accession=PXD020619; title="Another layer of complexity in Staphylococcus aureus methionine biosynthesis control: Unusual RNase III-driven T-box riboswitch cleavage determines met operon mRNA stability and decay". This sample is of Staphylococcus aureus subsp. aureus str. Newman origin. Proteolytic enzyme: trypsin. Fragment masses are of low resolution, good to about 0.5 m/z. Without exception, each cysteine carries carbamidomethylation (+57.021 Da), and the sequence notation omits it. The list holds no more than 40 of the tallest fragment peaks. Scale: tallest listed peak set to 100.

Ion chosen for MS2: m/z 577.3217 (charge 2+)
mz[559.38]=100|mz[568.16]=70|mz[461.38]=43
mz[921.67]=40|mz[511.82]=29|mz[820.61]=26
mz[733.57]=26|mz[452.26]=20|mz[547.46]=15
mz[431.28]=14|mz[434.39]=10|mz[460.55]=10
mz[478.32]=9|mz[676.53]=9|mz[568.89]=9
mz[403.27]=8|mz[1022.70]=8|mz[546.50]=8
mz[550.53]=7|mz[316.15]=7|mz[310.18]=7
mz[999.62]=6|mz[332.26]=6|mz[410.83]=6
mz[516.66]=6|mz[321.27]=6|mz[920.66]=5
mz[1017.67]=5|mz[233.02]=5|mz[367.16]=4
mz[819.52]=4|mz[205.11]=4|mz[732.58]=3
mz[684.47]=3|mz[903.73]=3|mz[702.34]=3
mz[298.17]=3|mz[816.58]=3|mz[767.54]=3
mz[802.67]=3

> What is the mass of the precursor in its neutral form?
1152.629 Da = 2 × (m/z − 1.00728).

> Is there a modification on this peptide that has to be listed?
Affirmative: a heavy SILAC label on R9 and a heavy SILAC label on K10.

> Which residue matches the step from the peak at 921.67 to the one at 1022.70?
The peaks are 101.03 apart, matching threonine (T) with residue mass 101.05.

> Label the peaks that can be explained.
205.11 (a2), 316.15 (b3-H2O), 321.27 (y2), 403.27 (b4-H2O), 410.83 (y7++), 434.39 (y3), 461.38 (y8++), 478.32 (b5), 511.82 (y9++), 547.46 (y4), 568.16 (prec-H2O++), 676.53 (y5), 702.34 (b7-H2O), 733.57 (y6), 802.67 (y7-H2O), 820.61 (y7), 903.73 (y8-H2O), 921.67 (y8), 999.62 (b9), 1022.70 (y9)

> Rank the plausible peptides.
MTTSGEIIR[Label:13C(6)15N(4)]K[Label:13C(6)15N(2)] - 99%